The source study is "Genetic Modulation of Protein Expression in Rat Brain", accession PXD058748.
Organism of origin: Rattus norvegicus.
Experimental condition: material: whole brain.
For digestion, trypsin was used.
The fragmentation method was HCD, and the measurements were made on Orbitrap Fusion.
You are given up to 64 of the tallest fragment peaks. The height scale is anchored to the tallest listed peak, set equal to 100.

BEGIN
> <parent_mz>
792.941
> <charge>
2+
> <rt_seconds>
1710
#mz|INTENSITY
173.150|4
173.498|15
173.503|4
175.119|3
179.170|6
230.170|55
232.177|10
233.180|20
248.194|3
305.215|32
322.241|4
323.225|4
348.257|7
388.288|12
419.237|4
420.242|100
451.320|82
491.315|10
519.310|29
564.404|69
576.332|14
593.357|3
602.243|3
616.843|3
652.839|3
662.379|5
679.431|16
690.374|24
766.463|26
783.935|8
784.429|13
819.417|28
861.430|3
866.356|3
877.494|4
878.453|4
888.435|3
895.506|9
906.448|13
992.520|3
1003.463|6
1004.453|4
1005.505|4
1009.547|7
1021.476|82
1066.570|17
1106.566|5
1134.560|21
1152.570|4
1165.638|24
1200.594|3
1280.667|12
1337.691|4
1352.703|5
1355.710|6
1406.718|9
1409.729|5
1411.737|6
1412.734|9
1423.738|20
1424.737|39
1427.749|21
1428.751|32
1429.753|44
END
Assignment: (tmtpro)-DVGNESDIK(tmtpro) (near certain, 99%)
Modifications: a TMTpro tag on the N-terminus and a TMTpro tag on K9 | Chemical formula: C55[13C]14H115N13[15N]4O24 | Explained intensity: 63% | From protein: Ribonuclease L (2',5'-oligoisoadenylate synthetase-dependent) (Rnasel, A6ICV9) | Position in protein: 601-609 | Protein's organism: Rattus norvegicus | Observed mass: 1583.867 Da
Fragment ions: 305.22: tag ion | 420.24: b1 | 451.32: y1 | 491.32: a2 | 519.31: b2 | 564.40: y2 | 576.33: b3 | 662.38: a4 | 679.43: y3 | 690.37: b4 | 766.46: y4 | 783.94: precursor-H2O++ | 784.43: precursor-NH3++ | 819.42: b5 | 877.49: y5-H2O | 878.45: a6 | 888.44: b6-H2O | 895.51: y5 | 906.45: b6 | 992.52: y6-NH3 | 1003.46: b7-H2O | 1004.45: b7-NH3 | 1009.55: y6 | 1021.48: b7 | 1066.57: y7 | 1106.57: a8 | 1134.56: b8 | 1165.64: y8